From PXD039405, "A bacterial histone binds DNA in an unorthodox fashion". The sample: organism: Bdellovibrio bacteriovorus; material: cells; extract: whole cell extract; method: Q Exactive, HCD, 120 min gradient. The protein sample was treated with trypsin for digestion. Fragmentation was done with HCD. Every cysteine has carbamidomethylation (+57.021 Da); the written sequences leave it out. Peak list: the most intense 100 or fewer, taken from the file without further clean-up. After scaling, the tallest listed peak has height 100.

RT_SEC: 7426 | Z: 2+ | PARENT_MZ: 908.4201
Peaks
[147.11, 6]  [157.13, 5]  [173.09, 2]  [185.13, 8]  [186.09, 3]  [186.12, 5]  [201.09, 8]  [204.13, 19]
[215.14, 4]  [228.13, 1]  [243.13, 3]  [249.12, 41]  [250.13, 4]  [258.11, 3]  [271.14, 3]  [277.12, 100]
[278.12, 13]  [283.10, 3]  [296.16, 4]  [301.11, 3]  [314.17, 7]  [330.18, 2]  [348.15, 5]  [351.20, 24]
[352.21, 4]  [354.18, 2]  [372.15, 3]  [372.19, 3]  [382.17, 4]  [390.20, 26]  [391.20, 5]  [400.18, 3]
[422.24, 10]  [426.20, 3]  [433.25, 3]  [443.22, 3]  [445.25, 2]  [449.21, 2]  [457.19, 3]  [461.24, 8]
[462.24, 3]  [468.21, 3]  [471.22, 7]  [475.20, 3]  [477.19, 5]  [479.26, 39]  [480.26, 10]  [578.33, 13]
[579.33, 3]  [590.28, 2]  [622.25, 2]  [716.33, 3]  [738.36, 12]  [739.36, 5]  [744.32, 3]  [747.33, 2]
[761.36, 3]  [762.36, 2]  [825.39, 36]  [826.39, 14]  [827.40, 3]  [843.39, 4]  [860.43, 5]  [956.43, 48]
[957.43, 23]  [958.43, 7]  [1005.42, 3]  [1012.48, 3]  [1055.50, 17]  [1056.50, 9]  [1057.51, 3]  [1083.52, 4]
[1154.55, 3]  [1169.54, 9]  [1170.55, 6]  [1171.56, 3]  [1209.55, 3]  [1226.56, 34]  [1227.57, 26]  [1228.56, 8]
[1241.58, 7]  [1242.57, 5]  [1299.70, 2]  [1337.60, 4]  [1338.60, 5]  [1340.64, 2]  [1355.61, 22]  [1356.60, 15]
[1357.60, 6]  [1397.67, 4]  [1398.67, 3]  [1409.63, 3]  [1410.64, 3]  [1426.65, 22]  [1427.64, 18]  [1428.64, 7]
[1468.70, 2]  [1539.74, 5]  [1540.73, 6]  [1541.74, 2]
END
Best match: FEIAEGNVMSCVGAFGK, confident
Modifications: only the fixed ones
Precursor mass error: -4.1 ppm
Share of listed intensity explained: 86%
Residues the ladder does not order: F1-E2
Annotation: 147.11 is y1, 157.13 is int IA-CO, 173.09 is int AE-CO, 185.13 is int IA, 186.12 is y2-H2O, 201.09 is int AE, 204.13 is y2, 215.14 is int EI-CO, 228.13 is int VGA, 243.13 is int EI, 249.12 is a2, 250.13 is a2 isotope, 258.11 is int AEG, 271.14 is int GNV, 277.12 is b2, 278.12 is b2 isotope, 283.10 is int EGN-H2O, 296.16 is int EIA-H2O, 301.11 is int EGN, 314.17 is int EIA, 351.20 is y3, 352.21 is y3 isotope, 372.15 is int AEGN, 372.19 is b3-H2O, 390.20 is b3, 391.20 is b3 isotope, 400.18 is int EGNV, 422.24 is y4, 433.25 is a4, 443.22 is b4-H2O, 461.24 is b4, 462.24 is b4 isotope, 479.26 is y5, 480.26 is y5 isotope, 578.33 is y6, 579.33 is y6 isotope, 590.28 is b5, 738.36 is y7, 739.36 is y7 isotope, 744.32 is b7-NH3, 825.39 is y8, 826.39 is y8 isotope, 827.40 is y8 2nd isotope, 843.39 is b8-NH3, 956.43 is y9, 957.43 is y9 isotope, 958.43 is y9 2nd isotope, 1055.50 is y10, 1056.50 is y10 isotope, 1057.51 is y10 2nd isotope, 1169.54 is y11, 1170.55 is y11 isotope, 1171.56 is y11 2nd isotope, 1209.55 is y12-NH3, 1226.56 is y12, 1227.57 is y12 isotope, 1355.61 is y13, 1356.60 is y13 isotope, 1357.60 is y13 2nd isotope, 1409.63 is y14-NH3, 1410.64 is y14-NH3 isotope, 1426.65 is y14, 1427.64 is y14 isotope, 1428.64 is y14 2nd isotope, 1539.74 is y15